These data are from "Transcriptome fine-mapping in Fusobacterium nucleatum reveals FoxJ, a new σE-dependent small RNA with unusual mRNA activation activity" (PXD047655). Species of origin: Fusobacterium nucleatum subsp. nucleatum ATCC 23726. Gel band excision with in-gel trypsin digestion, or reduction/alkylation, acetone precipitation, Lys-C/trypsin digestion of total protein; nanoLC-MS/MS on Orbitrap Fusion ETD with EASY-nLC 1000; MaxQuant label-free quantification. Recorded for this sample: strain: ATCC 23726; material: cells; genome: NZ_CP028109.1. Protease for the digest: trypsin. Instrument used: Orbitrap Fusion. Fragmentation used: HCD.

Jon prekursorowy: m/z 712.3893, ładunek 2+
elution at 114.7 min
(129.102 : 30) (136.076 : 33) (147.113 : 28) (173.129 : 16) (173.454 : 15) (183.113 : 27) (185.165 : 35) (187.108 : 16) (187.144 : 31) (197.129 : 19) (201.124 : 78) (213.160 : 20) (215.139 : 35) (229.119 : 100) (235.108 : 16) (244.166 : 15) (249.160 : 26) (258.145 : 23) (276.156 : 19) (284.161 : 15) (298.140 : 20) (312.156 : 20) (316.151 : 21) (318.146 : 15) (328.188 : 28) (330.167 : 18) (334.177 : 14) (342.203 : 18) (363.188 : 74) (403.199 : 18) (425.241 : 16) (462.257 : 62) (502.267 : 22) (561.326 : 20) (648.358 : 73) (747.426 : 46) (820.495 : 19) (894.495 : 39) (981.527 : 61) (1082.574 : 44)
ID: LDLTSFVSVVSEK (99%)
Monoisotopic mass: 1422.7606 Da; Error: +2.4 ppm; Bond coverage: 11 of 12; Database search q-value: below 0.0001; Source protein: Transport energizing protein, ExbD/TolR family (HMPREF0397_1029, D5RCU4); Organism: Fusobacterium nucleatum; Measured neutral mass: 1422.764 Da; Stretches of unproven order: L1-D2
Peak assignments:
mz,ion
129.102,y1-H2O+
147.113,y1+
187.108,int. VS
187.144,int. LT-CO
197.129,int. LT-H2O
201.124,a2+
215.139,int. LT
229.119,b2+
235.108,int. SF
258.145,y2-H2O+
276.156,y2+
298.140,int. VSE-H2O
312.156,int. DLT-H2O
316.151,int. VSE
330.167,int. DLT
334.177,int. SFV
342.203,b3+
363.188,y3+
425.241,b4-H2O+
462.257,y4+
561.326,y5+
648.358,y6+
747.426,y7+
894.495,y8+
981.527,y9+
1082.574,y10+